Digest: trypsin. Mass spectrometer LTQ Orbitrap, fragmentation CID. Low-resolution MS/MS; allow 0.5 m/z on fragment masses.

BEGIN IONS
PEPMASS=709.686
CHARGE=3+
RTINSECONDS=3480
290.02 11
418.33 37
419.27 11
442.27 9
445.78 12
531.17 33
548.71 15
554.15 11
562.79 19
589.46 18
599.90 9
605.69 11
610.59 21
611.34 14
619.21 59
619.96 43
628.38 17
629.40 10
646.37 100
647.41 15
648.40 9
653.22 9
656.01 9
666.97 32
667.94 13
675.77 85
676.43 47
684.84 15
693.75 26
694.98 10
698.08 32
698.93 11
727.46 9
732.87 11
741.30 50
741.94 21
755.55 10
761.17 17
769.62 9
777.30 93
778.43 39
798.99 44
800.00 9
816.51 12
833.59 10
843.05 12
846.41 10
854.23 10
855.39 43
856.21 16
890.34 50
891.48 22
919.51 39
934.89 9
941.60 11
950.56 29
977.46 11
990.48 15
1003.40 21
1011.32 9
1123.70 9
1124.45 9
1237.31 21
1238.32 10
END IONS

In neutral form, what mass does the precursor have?
2126.036 Da, obtained as 3 × (m/z − 1.00728).

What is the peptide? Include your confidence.
LNSDFDRYLLLMDLQDR, probability 99%

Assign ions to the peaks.
290.02 = y2, 445.78 = y7 2+, 531.17 = y4, 562.79 = b9 2+, 619.21 = b10 2+, 646.37 = y5, 647.41 = y5 isotope, 666.97 = b11-H2O 2+, 675.77 = b11 2+, 741.30 = b12 2+, 777.30 = y6, 778.43 = y6 isotope, 798.99 = b13 2+, 846.41 = b14-H2O 2+, 855.39 = b14 2+, 890.34 = y7, 891.48 = y7 isotope, 919.51 = b15 2+, 950.56 = y15 2+, 1003.40 = y8, 1011.32 = b8, 1124.45 = b9

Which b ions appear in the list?
b8, b9, b10, b11, b12, b13, b14 and b15.

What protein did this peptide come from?
NADP-dependent malic enzyme (Me1, P06801), residues 65 to 81.

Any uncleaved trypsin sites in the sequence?
missed=1; after R7.